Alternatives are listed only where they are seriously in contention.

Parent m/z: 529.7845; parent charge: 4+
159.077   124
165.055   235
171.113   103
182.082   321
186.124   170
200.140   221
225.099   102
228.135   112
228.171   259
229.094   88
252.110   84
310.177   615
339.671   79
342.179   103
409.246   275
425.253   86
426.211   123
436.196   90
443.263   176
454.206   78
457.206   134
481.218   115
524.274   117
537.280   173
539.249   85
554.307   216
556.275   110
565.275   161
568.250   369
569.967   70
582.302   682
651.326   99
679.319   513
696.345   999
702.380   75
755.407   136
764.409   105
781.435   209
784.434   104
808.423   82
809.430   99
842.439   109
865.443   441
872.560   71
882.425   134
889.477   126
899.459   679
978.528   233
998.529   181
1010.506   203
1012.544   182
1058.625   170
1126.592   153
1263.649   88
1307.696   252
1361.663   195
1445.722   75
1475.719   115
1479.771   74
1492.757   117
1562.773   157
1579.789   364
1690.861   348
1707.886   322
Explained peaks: y1 = 182.082, y2 = 310.177, y3 = 409.246, y4 = 524.274, y7 = 808.423, y8 = 865.443, y9 = 978.528, y13 = 1307.696, b6 = 582.302, b7 = 696.345, b8 = 809.430, b11 = 1010.506, b16 = 1479.771, b18 = 1707.886, b18 3+ = 569.967, y14-NH3 2+ = 702.380, b6-NH3 = 565.275, b7-NH3 = 679.319, b7-H2O 2+ = 339.671, b18-NH3 = 1690.861, a6 = 554.307, a8 = 781.435, internal SA = 159.077, internal IG = 171.113, internal GK = 186.124, internal NI-CO = 200.140, internal SH = 225.099, internal NI = 228.135, internal VK = 228.171, internal GGN = 229.094, internal HN = 252.110, internal LGGN = 342.179
Top hit: KSAASHNIGSGKLGGNLDVKY
Reliability: 99%
Close rivals: none found
Modified residues: none
Formula: C91H150N28O30
Monoisotopic mass: 2115.1073 Da
Mass error: +0.8 ppm
Intensity explained: 60%
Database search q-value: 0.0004
Species: Caenorhabditis elegans
Precursor neutral mass: 2115.109 Da

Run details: The sample derives from Caenorhabditis elegans. Sample details: strain: syp-4::ha(ie29); gfp::cosa-1(meIs8); genotype: HA-tagged SYP-4, GFP-tagged COSA-1; material: meiotic nuclei from germline; time: young adult (48 hours after L1); medium: peptone-enriched nematode growth medium with E. coli OP50; treatment: bait: anti-HA antibody (SYP-4::HA); extract: anti-HA immunoprecipitation, in-gel digestion. Enzyme: chymotrypsin.